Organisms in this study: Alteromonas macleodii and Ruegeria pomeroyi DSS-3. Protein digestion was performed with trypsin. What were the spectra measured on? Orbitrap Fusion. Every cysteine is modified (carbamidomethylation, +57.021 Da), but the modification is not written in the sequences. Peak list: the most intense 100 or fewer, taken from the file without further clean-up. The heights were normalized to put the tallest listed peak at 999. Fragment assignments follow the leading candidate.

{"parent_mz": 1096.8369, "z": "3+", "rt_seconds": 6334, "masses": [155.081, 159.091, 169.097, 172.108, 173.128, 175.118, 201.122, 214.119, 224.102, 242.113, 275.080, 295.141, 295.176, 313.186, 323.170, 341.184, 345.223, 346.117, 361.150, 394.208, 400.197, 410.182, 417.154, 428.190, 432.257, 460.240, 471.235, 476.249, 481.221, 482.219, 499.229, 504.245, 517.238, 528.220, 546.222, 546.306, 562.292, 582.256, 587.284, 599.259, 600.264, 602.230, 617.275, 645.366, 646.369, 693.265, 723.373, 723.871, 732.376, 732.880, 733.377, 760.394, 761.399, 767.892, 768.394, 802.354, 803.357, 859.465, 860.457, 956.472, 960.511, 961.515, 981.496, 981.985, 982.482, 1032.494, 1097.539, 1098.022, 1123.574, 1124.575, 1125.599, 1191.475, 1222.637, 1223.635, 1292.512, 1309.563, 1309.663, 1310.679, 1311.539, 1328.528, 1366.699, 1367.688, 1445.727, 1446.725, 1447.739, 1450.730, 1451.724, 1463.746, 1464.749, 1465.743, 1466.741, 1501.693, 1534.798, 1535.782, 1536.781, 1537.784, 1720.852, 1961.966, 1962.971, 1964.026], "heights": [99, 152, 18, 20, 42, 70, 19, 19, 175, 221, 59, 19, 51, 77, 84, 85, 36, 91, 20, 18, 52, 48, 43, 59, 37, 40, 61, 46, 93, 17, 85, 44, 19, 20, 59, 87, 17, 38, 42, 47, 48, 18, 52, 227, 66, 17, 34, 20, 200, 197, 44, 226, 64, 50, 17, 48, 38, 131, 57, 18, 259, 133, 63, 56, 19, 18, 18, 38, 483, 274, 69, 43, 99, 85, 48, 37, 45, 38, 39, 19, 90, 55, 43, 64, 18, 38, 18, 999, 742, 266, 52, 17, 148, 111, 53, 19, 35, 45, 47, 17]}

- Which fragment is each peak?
  m/z 175.118: y1 +R
m/z 345.223: y3 +GL
m/z 432.257: y4 +S
m/z 546.306: y5 +N
m/z 645.366: y6 +V
m/z 760.394: y7 +D
m/z 859.465: y8 +V
m/z 960.511: y9 +T
m/z 1123.574: y10 +Y
m/z 562.292: y10++
m/z 1222.637: y11 +V
m/z 1309.663: y12 +S
m/z 1366.699: y13 +G
m/z 1463.746: y14 +P
m/z 732.376: y14++
m/z 1534.798: y15 +A
m/z 767.892: y15++
m/z 1720.852: y16 +W
m/z 1961.966: y19 +PGS
m/z 981.496: y19++
m/z 201.122: b2 +TV
m/z 361.150: b3 +C
m/z 546.222: b5 +NA
m/z 617.275: b6 +A
m/z 802.354: b8 +GQ
m/z 1445.727: y14-H2O
m/z 1446.725: y14-NH3
m/z 723.373: y14-H2O++
m/z 528.220: b5-H2O
m/z 599.259: b6-H2O
m/z 173.128: a2
m/z 155.081: int(PG)
m/z 169.097: int(AP)
m/z 214.119: int(VN)
m/z 224.102: int(PGS-H2O)
m/z 242.113: int(PGS)
m/z 275.080: int(CN)
m/z 341.184: int(PGSV)
m/z 346.117: int(CNA)
m/z 417.154: int(CNAA)
m/z 428.190: int(PGSW)
m/z 499.229: int(PGSWA)
m/z 504.245: int(PGSVY)
m/z 159.091: immonium W
m/z 646.369: y6 isotope
m/z 723.871: y14-H2O++ isotope
m/z 732.880: y14++ isotope
m/z 733.377: y14++ 2nd isotope
m/z 761.399: y7 isotope
m/z 768.394: y15++ isotope
m/z 803.357: b8 isotope
m/z 961.515: y9 isotope
m/z 1124.575: y10 isotope
m/z 1223.635: y11 isotope
m/z 1447.739: y14-NH3 isotope
m/z 1464.749: y14 isotope
m/z 1465.743: y14 2nd isotope
m/z 1466.741: y14 3rd isotope
m/z 1962.971: y19 isotope

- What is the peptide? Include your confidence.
  1) TVCNAAGQCYTTPGSWAPGSVYTVDVNSGLR (confidence 0.99)

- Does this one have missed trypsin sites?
  No, none.

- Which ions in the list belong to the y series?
  y1, y3, y4, y5, y6, y7, y8, y9, y10, y11, y12, y13, y14, y15, y16 and y19.

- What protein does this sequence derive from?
  Uncharacterized protein (SPO2084, Q5LRP1, Ruegeria pomeroyi), residues 78 to 108.

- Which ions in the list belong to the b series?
  b2, b3, b5, b6 and b8.